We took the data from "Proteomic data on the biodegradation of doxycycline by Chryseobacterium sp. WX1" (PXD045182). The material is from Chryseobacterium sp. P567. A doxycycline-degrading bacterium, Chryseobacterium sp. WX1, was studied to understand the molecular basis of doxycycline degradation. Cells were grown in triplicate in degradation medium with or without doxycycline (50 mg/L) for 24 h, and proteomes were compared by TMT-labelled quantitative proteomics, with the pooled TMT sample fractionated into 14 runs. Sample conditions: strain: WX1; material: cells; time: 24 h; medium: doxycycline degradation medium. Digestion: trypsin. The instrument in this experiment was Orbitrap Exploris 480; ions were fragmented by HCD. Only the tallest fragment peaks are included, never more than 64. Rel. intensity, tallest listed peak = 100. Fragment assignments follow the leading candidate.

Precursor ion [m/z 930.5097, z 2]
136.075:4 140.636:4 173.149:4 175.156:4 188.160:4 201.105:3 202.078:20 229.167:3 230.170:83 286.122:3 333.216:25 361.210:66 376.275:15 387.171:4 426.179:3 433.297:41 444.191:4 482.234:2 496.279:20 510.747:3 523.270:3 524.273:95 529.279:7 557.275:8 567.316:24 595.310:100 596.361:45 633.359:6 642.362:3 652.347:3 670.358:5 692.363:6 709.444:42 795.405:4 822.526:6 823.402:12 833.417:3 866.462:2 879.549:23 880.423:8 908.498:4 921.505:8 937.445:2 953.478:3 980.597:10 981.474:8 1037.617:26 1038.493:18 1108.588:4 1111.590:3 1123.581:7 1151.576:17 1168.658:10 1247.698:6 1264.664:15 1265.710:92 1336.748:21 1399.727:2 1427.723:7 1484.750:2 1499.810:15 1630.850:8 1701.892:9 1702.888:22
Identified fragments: 136.075 imm Y; 230.170 intact tag; 286.122 internal-PMG; 333.216 a1; 361.210 b1; 376.275 y1; 387.171 internal-PMGT; 433.297 y2; 444.191 internal-PMGTG; 496.279 a2; 524.273 b2; 557.275 internal-PMGTGI; 567.316 a3; 595.310 b3; 596.361 y3; 633.359 y10++; 692.363 b4; 709.444 y4; 795.405 a5; 822.526 y5; 823.402 b5; 879.549 y6; 880.423 b6; 921.505 prec-H2O++; 953.478 a7; 980.597 y7; 981.474 b7; 1037.617 y8; 1038.493 b8; 1123.581 a9; 1151.576 b9; 1168.658 y9; 1247.698 y10-H2O; 1264.664 b10; 1265.710 y10; 1336.748 y11; 1399.727 a11; 1427.723 b11; 1484.750 b12; 1499.810 y12
Proposed peptide: (+229.16)-MYAPMGTGILYGK(+229.16)
Conf.: 0.99
Mods: a TMT 6/10/11-plex tag on the N-terminus and a TMT 6/10/11-plex tag on K13
Elemental formula: C80[13C]8H140N16[15N]2O21S2
Theoretical neutral mass: 1859.0091 Da
Precursor mass error: -2.3 ppm
Matched intensity: 88%
Bonds covered: 12 of 12
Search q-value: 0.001
Order not shown by the fragments: none